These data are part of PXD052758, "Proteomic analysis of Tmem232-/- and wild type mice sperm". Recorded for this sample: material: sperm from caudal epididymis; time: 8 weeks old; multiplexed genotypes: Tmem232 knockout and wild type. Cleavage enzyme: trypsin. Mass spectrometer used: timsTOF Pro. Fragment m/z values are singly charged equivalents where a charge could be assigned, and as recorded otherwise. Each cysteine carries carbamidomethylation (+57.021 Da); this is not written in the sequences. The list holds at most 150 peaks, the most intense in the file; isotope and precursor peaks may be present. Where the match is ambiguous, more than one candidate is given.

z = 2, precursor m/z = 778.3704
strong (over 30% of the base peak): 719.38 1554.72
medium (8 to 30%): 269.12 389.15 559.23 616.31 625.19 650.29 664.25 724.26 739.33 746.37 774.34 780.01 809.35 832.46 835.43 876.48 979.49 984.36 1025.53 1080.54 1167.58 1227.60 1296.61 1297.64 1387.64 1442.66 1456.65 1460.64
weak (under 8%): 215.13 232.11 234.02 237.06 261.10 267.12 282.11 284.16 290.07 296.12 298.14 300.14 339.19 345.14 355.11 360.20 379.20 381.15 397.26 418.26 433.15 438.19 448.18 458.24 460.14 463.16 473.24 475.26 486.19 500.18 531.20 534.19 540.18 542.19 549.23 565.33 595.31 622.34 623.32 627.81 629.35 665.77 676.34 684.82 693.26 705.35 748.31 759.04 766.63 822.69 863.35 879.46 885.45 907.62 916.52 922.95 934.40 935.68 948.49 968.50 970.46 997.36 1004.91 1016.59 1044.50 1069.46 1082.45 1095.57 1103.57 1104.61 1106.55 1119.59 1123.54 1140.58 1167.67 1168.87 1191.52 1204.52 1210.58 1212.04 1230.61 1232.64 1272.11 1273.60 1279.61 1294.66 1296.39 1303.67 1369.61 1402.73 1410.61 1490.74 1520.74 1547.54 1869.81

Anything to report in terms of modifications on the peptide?
Yes. To report: oxidation on M6.

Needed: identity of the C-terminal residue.
Arginine (R).

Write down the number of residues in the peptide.
Number of residues: 13.

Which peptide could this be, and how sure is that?
* VCESTM(ox)LPFVSNR | 99%

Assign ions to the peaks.
a2 at 232.11, y6 2+ at 360.20, b3 at 389.15, y4-NH3 at 458.24, y4 at 475.26, b5-H2O at 559.23, y5 at 622.34, y6 at 719.38, b6 at 724.26, precursor-CH4SO 2+ at 746.37, y7 at 832.46, b8 at 934.40, y8 at 979.49, y9 at 1080.54, y10-CH4SO at 1103.57, y10 at 1167.58, y11-NH3 at 1279.61, y11 at 1296.61, y12 at 1456.65

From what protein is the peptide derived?
Tektin-3 (Tekt3, Q6X6Z7), residues 75 to 87.

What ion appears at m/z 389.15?
m/z 389.15 is labelled b3, which refers to the first 3 residues (VCE), charge 1+.

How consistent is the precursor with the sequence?
Error in ppm: +5.9 (calculated m/z 778.3658).